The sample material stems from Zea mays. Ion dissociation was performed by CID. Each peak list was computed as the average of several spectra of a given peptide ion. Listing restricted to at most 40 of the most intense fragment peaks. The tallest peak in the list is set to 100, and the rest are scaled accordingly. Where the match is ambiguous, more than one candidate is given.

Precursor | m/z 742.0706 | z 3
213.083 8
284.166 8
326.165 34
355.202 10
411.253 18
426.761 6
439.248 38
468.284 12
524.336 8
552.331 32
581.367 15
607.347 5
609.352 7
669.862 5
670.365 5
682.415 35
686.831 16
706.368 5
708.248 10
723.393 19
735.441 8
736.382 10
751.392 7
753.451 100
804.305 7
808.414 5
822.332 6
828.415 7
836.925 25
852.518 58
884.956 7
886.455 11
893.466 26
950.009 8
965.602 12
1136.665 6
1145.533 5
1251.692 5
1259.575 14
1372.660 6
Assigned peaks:
m/z 213.083: b2+
m/z 284.166: y2+
m/z 326.165: b3+
m/z 355.202: y3+
m/z 411.253: a4+
m/z 426.761: y8++
m/z 439.248: b4+
m/z 468.284: y4+
m/z 524.336: a5+
m/z 552.331: b5+
m/z 581.367: y5+
m/z 609.352: b6+
m/z 669.862: y13++
m/z 670.365: y13++ 13C
m/z 682.415: y6+
m/z 706.368: b7-NH3+
m/z 723.393: b7+
m/z 735.441: y7-H2O+
m/z 736.382: parent-NH3+++
m/z 751.392: y14++
m/z 753.451: y7+
m/z 808.414: y15++
m/z 828.415: y16-NH3++
m/z 836.925: y16++
m/z 852.518: y8+
m/z 884.956: y17-NH3++
m/z 886.455: b8+
m/z 893.466: y17++
m/z 950.009: y18++
m/z 965.602: y9+
m/z 1136.665: y11+
m/z 1145.533: b11+
m/z 1251.692: y12+
m/z 1259.575: b12+
m/z 1372.660: b13+
Potential peptides:
  PDLIIGNYSDGNLVATLLAHK [very strong, 99%]
Calculated mass: 2223.1899 Da | Matched intensity: 93% | Bond coverage: 18 of 20 | Source protein: Sucrose synthase 1 (SH-1, P04712) | Position in protein: 403-423